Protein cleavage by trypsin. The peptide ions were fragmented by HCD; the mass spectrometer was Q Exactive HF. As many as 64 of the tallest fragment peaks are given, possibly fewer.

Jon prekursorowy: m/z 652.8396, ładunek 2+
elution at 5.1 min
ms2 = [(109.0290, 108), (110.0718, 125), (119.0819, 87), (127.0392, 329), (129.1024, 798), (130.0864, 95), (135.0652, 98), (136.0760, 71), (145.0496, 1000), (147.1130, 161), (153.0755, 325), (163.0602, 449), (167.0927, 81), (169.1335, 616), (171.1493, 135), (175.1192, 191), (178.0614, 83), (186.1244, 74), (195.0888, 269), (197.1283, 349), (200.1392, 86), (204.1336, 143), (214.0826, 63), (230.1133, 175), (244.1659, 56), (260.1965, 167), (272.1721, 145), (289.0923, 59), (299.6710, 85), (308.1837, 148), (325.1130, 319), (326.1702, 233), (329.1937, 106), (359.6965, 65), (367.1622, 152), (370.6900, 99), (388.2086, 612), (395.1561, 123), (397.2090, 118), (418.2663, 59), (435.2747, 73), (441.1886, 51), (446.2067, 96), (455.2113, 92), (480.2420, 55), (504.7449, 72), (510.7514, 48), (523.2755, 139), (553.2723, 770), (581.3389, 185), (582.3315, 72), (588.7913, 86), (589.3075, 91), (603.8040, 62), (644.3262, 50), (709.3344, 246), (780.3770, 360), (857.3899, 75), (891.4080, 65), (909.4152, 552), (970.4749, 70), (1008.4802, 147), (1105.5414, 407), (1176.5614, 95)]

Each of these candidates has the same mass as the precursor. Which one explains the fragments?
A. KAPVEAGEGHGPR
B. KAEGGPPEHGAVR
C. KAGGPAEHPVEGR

Option A.

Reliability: 99%
Peaks accounted for: 110.0718 -> imm(H) | 175.1192 -> y1 | 200.1392 -> b2 | 272.1721 -> y2 | 326.1702 -> internal PVE | 329.1937 -> y3 | 397.2090 -> internal APVE | 446.2067 -> y9-H2O(2+) | 455.2113 -> y9(2+) | 504.7449 -> y10(2+) | 523.2755 -> y5 | 553.2723 -> y11(2+) | 588.7913 -> y12(2+) | 644.3262 -> precursor-NH3(2+) | 709.3344 -> y7 | 780.3770 -> y8 | 891.4080 -> y9-H2O | 909.4152 -> y9 | 1008.4802 -> y10 | 1105.5414 -> y11 | 1176.5614 -> y12